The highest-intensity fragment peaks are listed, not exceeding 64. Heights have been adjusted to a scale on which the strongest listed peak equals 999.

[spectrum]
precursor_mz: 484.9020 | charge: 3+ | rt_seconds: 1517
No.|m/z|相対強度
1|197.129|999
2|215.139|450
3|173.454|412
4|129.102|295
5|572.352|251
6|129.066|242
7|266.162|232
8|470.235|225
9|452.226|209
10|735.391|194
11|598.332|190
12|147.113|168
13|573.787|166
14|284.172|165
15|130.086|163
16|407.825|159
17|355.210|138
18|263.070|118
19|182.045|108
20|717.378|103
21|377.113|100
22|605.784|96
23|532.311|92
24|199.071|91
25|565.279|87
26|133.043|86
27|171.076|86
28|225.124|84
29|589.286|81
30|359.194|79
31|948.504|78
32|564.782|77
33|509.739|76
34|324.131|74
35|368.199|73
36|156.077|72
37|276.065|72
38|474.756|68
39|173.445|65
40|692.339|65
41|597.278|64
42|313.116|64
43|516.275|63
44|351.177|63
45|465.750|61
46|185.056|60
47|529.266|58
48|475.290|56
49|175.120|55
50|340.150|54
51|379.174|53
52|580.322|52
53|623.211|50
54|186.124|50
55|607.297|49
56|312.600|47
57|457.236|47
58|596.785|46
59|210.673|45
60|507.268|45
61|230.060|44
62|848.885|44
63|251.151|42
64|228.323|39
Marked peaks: 215.139 -> a2, 129.102 -> y1-H2O, 266.162 -> y2-H2O, 470.235 -> y4, 452.226 -> y4-H2O, 735.391 -> y6, 598.332 -> y5, 147.113 -> y1, 573.787 -> y10-CH4SO++, 284.172 -> y2, 130.086 -> y1-NH3, 717.378 -> y6-H2O, 377.113 -> int(DM(ox)N), 605.784 -> y10++, 225.124 -> b2-H2O, 359.194 -> y6-H2O++, 948.504 -> y8, 324.131 -> int(GEH), 368.199 -> y6++, 474.756 -> y8++, 597.278 -> y10-NH3++, 351.177 -> int(NVH), 465.750 -> y8-H2O++, 340.150 -> b3-H2O, 580.322 -> y5-H2O, 596.785 -> y10-H2O++
Hits:
  EIDM(ox)NVHKGEHK | 99%
Theoretical neutral mass: 1451.6827 Da; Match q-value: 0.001; Protein's organism: Fusobacterium nucleatum; Precursor neutral mass: 1451.684 Da; Order taken from the database: E1-I2, D3-M4, N5-V6, G9-E10

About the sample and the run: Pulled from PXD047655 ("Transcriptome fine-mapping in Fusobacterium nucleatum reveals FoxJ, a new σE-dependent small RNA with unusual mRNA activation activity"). Origin (species): Fusobacterium nucleatum subsp. nucleatum ATCC 23726. Recorded for this sample: strain: ATCC 23726; material: cells; genome: NZ_CP028109.1. Proteins were digested with trypsin. Precursors were fragmented using HCD; instrument: Orbitrap Fusion.